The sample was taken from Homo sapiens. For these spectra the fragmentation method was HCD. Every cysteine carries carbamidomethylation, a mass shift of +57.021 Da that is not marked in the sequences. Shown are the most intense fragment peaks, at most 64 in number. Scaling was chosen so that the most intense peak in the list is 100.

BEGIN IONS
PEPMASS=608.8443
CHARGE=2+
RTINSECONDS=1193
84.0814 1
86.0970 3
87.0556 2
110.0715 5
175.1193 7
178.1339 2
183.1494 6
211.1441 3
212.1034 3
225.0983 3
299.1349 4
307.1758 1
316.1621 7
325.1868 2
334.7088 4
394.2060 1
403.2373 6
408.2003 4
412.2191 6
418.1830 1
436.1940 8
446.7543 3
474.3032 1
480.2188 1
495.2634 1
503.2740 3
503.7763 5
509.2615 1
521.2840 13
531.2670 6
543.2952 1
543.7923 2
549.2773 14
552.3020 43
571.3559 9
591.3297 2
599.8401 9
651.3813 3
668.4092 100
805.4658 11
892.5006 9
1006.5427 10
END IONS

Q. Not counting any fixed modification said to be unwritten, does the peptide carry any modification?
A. No, none.

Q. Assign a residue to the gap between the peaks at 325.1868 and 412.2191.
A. Gap of 87.0323 observed, consistent with residue mass 87.0320 for serine (S).

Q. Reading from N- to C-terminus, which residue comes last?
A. Arginine, symbol R.

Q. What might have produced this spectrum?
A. LPNSHPPTVVR
Estimated probability: 99%

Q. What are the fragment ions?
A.
175.1193  y1
474.3032  y4
571.3559  y5
668.4092  y6
334.7088  y6^2
805.4658  y7
403.2373  y7^2
892.5006  y8
446.7543  y8^2
1006.5427  y9
503.7763  y9^2
552.3020  y10^2
211.1441  b2
325.1868  b3
412.2191  b4
549.2773  b5
651.3813  y6-NH3
495.2634  y9-NH3^2
543.2952  y10-H2O^2
543.7923  y10-NH3^2
307.1758  b3-H2O
394.2060  b4-H2O
531.2670  b5-H2O
183.1494  a2
521.2840  a5
599.8401  precursor-H2O^2
212.1034  internal-PN
225.0983  internal-SH
299.1349  internal-PNS
436.1940  internal-PNSH
86.0970  imm(L/I)
87.0556  imm(N)
110.0715  imm(H)